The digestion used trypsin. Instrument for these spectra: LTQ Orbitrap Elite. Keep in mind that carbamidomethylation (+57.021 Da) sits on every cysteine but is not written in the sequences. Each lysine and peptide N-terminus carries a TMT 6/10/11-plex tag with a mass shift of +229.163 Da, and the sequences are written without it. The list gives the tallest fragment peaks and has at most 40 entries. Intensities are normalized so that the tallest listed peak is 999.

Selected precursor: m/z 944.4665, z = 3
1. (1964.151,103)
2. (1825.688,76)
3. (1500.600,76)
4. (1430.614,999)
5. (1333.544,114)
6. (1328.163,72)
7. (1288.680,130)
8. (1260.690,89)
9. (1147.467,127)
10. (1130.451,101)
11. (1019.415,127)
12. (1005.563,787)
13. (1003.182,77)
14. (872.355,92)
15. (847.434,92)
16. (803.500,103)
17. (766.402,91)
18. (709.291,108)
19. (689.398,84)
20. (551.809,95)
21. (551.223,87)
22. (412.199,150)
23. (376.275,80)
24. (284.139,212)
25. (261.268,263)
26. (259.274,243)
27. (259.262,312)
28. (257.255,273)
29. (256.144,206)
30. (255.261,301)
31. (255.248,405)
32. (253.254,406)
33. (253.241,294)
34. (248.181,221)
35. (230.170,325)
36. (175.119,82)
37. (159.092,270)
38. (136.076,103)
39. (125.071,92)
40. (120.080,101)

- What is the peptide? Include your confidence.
  KTDSDPWIPWQFYSASCER, high

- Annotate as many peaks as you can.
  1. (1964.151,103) [unassigned]
2. (1825.688,76) [unassigned]
3. (1500.600,76) [unassigned]
4. (1430.614,999) [y11]
5. (1333.544,114) [y10]
6. (1328.163,72) [unassigned]
7. (1288.680,130) [b7]
8. (1260.690,89) [a7]
9. (1147.467,127) [y9]
10. (1130.451,101) [y9-NH3]
11. (1019.415,127) [y8]
12. (1005.563,787) [b5]
13. (1003.182,77) [unassigned]
14. (872.355,92) [y7]
15. (847.434,92) [unassigned]
16. (803.500,103) [b3]
17. (766.402,91) [unassigned]
18. (709.291,108) [y6]
19. (689.398,84) [unassigned]
20. (551.809,95) [b6++]
21. (551.223,87) [y4]
22. (412.199,150) [int. PWQ]
23. (376.275,80) [unassigned]
24. (284.139,212) [int. PW]
25. (261.268,263) [unassigned]
26. (259.274,243) [unassigned]
27. (259.262,312) [unassigned]
28. (257.255,273) [unassigned]
29. (256.144,206) [int. PW-CO]
30. (255.261,301) [unassigned]
31. (255.248,405) [unassigned]
32. (253.254,406) [unassigned]
33. (253.241,294) [unassigned]
34. (248.181,221) [unassigned]
35. (230.170,325) [whole tag]
36. (175.119,82) [y1]
37. (159.092,270) [immonium W]
38. (136.076,103) [immonium Y]
39. (125.071,92) [unassigned]
40. (120.080,101) [immonium F]

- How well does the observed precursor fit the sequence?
  The expected m/z is 944.4670, making the error -0.5 ppm.

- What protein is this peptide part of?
  Laminin, gamma 1 (MGAL_10B079776, A0A8B6GPC6), residues 186 to 204.